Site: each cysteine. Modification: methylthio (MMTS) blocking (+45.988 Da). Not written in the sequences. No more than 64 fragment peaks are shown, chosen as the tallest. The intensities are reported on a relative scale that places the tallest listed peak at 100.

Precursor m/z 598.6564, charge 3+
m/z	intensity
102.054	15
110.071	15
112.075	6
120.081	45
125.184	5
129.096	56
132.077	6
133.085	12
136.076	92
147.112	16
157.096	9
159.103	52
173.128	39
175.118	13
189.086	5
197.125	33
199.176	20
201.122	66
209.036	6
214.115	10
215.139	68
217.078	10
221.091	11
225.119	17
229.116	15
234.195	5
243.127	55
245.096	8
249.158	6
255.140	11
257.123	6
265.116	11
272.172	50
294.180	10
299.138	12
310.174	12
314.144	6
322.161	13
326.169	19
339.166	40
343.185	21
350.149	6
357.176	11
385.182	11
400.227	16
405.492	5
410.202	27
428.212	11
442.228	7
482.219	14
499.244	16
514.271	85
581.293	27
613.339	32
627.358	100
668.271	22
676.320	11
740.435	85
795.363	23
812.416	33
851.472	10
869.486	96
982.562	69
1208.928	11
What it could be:
1. EINAANQALELLNQPR (99%)
Mods: none
Formula: C76H128N24O26
Theoretical neutral mass: 1792.9432 Da
Mass error: +2.3 ppm
Intensity explained: 49%
Backbone bonds with an ion: 11 of 15
Precursor neutral mass: 1792.947 Da
Stretches of unproven order: E1-N3, N6-A8
Ions assigned: y1 = 175.118 | y2 = 272.172 | y3 = 400.227 | y4 = 514.271 | y5 = 627.358 | y6 = 740.435 | y7 = 869.486 | y8 = 982.562 | b3 = 357.176 | b4 = 428.212 | b5 = 499.244 | y2-NH3 = 255.140 | y7-H2O = 851.472 | b2-H2O = 225.119 | b3-H2O = 339.166 | b4-H2O = 410.202 | b5-NH3 = 482.219 | b8-NH3 = 795.363 | a1 = 102.054 | a2 = 215.139 | internal-NAA = 257.123 | internal-ANQ = 314.144 | internal-AANQ = 385.182 | internal-QALE = 442.228

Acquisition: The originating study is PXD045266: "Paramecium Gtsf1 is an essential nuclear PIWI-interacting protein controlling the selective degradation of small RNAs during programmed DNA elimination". Derived from Paramecium triaurelia. The sample: strain: 51; material: whole cells; time: about 1.5 h before onset of autogamy; extract: anti-FLAG immunoprecipitation. Digestion was done with trypsin. Recorded on LTQ Orbitrap Elite.